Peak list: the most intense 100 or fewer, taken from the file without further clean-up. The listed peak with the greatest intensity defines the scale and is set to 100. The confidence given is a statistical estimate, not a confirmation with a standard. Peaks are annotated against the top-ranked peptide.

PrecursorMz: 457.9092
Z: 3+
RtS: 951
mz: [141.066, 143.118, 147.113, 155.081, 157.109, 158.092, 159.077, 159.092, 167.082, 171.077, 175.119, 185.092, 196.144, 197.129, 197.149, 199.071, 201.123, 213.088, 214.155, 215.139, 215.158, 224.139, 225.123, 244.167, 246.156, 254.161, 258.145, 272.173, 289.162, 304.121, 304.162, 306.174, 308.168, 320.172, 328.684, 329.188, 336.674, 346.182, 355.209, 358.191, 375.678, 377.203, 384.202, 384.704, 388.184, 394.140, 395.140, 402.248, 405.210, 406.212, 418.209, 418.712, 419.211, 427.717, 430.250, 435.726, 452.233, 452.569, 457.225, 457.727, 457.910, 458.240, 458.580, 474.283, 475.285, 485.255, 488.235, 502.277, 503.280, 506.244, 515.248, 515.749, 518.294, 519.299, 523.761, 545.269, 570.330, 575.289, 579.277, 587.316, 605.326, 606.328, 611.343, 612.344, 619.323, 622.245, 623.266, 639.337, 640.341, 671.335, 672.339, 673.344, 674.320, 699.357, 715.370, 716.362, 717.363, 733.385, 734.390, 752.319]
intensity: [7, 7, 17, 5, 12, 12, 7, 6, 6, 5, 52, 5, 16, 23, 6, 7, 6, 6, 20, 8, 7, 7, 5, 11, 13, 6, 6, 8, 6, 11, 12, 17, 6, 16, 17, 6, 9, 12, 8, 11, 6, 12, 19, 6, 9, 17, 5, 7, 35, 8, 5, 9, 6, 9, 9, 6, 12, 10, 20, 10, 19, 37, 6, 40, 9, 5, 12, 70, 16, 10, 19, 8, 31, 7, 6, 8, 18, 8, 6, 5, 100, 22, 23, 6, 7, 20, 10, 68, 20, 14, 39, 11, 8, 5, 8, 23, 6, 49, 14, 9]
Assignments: 157.109 [y1-H2O]; 158.092 [y1-NH3]; 175.119 [y1]; 197.129 [internal LT-H2O]; 201.123 [internal SL]; 215.139 [internal LT]; 254.161 [b2]; 304.162 [y2]; 320.172 [b5++]; 355.209 [b3]; 358.191 [y6-H2O++]; 384.202 [b6++]; 384.704 [b6++ isotope]; 388.184 [y3-NH3]; 405.210 [y3]; 406.212 [y3 isotope]; 418.712 [b7-H2O++]; 419.211 [b7-H2O++ isotope]; 427.717 [b7++]; 435.726 [y7++]; 452.233 [precursor-NH3+++]; 452.569 [precursor-NH3+++ isotope]; 457.910 [precursor+++]; 474.283 [a4]; 475.285 [a4 isotope]; 485.255 [b4-NH3]; 502.277 [b4]; 503.280 [b4 isotope]; 518.294 [y4]; 519.299 [y4 isotope]; 587.316 [y5-H2O]; 605.326 [y5]; 606.328 [y5 isotope]; 611.343 [a5]; 612.344 [a5 isotope]; 639.337 [b5]; 640.341 [b5 isotope]; 715.370 [y6-H2O]; 716.362 [y6-NH3]; 717.363 [y6-NH3 isotope]; 733.385 [y6]; 734.390 [y6 isotope]
Best match: RPTFHQSLTER (firm)
Modified residues: none
Calculated monoisotopic mass: 1370.7055 Da
Precursor error: +0.2 ppm
Neutral mass: 1370.706 Da

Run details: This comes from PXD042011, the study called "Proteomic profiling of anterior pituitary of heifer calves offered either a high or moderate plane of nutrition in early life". The material is from Bos taurus. Experimental condition: material: anterior pituitary; time: 21 weeks of age. Proteins were digested with trypsin. Setup: Q Exactive HF, HCD.